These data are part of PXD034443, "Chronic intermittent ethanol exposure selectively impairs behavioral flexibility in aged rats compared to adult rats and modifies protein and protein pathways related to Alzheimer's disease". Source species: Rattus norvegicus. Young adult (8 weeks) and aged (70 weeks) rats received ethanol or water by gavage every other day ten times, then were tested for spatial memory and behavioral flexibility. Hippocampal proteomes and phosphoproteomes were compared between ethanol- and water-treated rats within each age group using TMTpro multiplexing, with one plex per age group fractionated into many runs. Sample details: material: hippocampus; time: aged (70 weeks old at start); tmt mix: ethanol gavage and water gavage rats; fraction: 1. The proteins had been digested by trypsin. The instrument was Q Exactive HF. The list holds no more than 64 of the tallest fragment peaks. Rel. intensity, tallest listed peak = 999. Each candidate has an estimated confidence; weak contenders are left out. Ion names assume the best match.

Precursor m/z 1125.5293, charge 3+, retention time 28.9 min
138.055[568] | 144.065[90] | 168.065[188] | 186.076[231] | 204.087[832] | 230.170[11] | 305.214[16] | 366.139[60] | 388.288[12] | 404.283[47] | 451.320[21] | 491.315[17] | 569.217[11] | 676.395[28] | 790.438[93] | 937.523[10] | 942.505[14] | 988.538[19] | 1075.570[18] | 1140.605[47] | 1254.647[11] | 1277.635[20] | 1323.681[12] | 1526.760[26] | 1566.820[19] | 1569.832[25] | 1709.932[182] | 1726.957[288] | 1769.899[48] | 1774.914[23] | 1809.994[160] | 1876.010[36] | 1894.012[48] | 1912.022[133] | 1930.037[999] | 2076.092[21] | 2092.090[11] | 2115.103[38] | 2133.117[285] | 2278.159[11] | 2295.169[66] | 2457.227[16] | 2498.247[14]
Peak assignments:
y1+	451.32
y6+	937.52
y10+	1323.68
b1+	404.28
b2+	491.32
b4+	676.40
b5+	790.44
b7+	988.54
b8+	1075.57
HexNAc fragment oxonium	138.06
HexNAc fragment oxonium	144.07
HexNAc-2H2O oxonium	168.07
HexNAc-H2O oxonium	186.08
HexNAc oxonium	204.09
HexHexNAc oxonium	366.14
Y0+	1726.96
Y1+	1930.04
Y1+Fuc+	2076.09
Y2+	2133.12
Y3+	2295.17
Y4+	2457.23
tag ion	305.21
Potential peptides:
* (+304.21)-VSGQNPTSSN(+1647.61)K(+304.21) (probable)
Theoretical neutral mass: 3373.5639 Da; Cleavages seen: 7 of 10; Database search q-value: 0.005; Organism: Rattus norvegicus; Precursor neutral mass: 3373.566 Da